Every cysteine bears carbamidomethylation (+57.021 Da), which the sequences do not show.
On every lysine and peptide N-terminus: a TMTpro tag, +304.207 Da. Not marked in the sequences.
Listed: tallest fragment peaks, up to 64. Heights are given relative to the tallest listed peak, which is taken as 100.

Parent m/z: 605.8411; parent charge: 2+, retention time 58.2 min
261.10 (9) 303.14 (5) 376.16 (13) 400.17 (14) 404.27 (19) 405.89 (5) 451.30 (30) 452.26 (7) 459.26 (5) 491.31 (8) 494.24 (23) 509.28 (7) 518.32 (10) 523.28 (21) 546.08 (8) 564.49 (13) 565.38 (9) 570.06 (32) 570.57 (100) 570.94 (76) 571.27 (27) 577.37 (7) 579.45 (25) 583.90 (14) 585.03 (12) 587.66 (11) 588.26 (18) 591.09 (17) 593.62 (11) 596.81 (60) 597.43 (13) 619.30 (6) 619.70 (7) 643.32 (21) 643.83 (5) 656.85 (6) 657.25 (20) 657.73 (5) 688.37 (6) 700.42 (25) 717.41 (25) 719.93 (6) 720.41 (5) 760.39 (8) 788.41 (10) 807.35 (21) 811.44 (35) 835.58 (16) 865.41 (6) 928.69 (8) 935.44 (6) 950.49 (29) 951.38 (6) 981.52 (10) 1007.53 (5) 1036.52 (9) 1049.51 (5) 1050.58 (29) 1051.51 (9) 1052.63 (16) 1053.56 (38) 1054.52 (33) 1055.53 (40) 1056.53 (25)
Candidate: VSPEAFTR (confidence 99%)
Modified residues: only the fixed ones
Share of listed intensity explained: 20%
Cleavages seen: 7 of 7
Protein match: Phosphoglucosamine mutase (glmM, A0A291QEC1)
Residues: 194-201
Precursor neutral mass: 1209.668 Da
Interpreted peaks: y4 = 494.24, y6 = 720.41, y7 = 807.35, b1 = 404.27, b2 = 491.31, b3 = 588.26, b4 = 717.41, b5 = 788.41, b6 = 935.44, b7 = 1036.52, y5-H2O 2+ = 303.14, a1 = 376.16, a5 = 760.39, precursor-H2O 2+ = 596.81

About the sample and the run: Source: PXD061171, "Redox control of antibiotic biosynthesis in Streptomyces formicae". Derived from Streptomyces formicae. The sample: material: whole-cell biomass; medium: SFM agar; time: 5 days growth. Digestion: trypsin. Acquired on Orbitrap Eclipse with CID. MS2 resolution: low (0.5 m/z tolerance).